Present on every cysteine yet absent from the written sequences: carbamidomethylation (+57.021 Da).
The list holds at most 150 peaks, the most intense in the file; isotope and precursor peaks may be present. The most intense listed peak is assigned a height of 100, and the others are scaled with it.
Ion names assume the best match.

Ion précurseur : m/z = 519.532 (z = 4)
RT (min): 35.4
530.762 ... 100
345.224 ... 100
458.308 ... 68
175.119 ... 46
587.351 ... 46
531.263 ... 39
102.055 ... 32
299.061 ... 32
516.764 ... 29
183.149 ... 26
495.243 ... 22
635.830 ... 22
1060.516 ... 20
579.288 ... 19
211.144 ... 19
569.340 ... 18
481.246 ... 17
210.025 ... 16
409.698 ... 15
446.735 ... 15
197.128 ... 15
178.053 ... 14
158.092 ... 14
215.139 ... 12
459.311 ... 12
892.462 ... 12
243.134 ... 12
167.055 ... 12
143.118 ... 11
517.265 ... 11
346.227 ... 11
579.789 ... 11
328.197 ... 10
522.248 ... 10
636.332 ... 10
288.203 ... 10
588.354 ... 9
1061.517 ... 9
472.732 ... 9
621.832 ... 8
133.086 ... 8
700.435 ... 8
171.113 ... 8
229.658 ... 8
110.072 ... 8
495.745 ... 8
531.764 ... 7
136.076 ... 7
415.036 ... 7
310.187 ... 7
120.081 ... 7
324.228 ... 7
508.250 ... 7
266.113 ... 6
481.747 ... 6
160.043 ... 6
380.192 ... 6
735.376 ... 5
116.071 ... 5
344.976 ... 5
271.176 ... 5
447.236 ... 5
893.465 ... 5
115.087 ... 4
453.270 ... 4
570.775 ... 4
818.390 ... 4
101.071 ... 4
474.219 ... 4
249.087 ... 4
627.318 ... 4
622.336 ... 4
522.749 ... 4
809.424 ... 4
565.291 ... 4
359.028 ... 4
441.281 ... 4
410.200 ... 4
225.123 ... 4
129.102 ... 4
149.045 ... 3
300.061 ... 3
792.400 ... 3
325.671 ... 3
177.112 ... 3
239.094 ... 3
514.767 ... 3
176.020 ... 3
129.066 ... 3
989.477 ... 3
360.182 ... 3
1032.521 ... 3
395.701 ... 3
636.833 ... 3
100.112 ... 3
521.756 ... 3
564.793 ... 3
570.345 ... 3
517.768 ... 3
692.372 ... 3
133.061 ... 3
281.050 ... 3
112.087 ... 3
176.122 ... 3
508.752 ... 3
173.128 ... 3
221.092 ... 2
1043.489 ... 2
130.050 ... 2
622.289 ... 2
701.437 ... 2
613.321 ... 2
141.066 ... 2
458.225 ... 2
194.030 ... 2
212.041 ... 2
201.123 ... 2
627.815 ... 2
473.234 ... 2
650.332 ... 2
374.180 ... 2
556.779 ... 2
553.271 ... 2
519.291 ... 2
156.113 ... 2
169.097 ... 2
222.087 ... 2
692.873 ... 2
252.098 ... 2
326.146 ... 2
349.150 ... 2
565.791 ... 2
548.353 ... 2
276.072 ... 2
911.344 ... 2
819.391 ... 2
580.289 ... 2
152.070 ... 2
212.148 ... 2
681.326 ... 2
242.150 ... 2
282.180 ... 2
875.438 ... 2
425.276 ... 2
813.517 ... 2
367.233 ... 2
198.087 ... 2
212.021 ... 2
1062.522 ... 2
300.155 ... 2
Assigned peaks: no ion series assigned
Candidates: no confident match

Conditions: This sample is of Macrostomum lignano origin. Sample conditions: strain: DV1; material: adhesive footprints. The digesting enzyme was trypsin. The measurements used Q Exactive as the mass spectrometer and HCD for fragmentation.